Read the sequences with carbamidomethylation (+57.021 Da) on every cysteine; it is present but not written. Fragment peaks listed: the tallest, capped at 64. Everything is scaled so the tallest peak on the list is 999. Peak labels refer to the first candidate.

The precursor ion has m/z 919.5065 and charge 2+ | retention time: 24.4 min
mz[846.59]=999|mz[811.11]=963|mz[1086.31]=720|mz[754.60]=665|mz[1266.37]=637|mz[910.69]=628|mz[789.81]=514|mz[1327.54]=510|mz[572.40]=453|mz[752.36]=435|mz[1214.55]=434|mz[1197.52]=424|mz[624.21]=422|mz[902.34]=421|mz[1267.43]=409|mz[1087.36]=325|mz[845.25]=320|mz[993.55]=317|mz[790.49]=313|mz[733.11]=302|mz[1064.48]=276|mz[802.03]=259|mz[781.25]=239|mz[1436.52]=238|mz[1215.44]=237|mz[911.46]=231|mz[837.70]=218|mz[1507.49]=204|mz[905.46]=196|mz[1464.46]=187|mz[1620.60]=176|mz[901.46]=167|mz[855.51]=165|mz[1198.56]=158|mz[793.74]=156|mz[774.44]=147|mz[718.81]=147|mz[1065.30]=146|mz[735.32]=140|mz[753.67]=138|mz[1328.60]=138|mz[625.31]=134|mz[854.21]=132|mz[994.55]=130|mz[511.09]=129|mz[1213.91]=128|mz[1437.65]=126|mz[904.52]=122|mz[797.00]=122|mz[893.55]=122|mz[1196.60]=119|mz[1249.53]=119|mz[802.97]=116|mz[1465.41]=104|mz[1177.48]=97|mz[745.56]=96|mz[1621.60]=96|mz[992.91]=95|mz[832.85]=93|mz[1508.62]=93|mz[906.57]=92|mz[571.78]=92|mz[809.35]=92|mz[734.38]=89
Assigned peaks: 846.59 b17²⁺; 811.11 b16²⁺; 1086.31 y12; 754.60 b15²⁺; 1266.37 b12; 910.69 prec-H2O²⁺; 789.81 y16²⁺; 1327.54 y14; 572.40 y6; 752.36 b6; 1214.55 y13; 624.21 b5; 1267.43 b12 isotope; 1087.36 y12 isotope; 845.25 y9; 993.55 b9; 733.11 y15²⁺; 1064.48 b10; 781.25 a7; 1436.52 b14; 1215.44 y13 isotope; 1507.49 b15; 905.46 b8-NH3; 1464.46 y15; 1620.60 b16; 774.44 y8; 1065.30 b10 isotope; 735.32 b6-NH3; 1328.60 y14 isotope; 625.31 b5 isotope; 854.21 y17²⁺; 994.55 b9 isotope; 511.09 b4; 1437.65 b14 isotope; 904.52 b8-H2O; 1196.60 y13-H2O; 1249.53 b12-NH3; 1465.41 y15 isotope; 1621.60 b16 isotope; 1508.62 b15 isotope; 906.57 b8-NH3 isotope; 809.35 b7; 734.38 b6-H2O
Proposed peptide: MKNHLQGIAASDGIAIAK
Reliability: near certain
Modifications: none | Calculated mass: 1836.9880 Da | Precursor error: +5.7 ppm | Share of listed intensity explained: 78% | Bond coverage: 14 of 17 | Precursor neutral mass: 1836.998 Da | Residues the ladder does not order: I8-A9, S11-D12, G13-I14

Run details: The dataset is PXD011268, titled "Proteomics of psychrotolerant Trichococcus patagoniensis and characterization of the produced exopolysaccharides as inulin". The sample originates from Trichococcus patagoniensis. Recorded for this sample: strain: DSM 18806T; material: cells; treatment: growth at 30 °C; extract: French press lysate, in-gel tryptic digest; fraction: gel slice a. Enzyme used for proteolysis: trypsin. How were the spectra acquired? On LTQ Orbitrap, using CID. Fragments were measured at unit resolution, so match them within 0.5 m/z.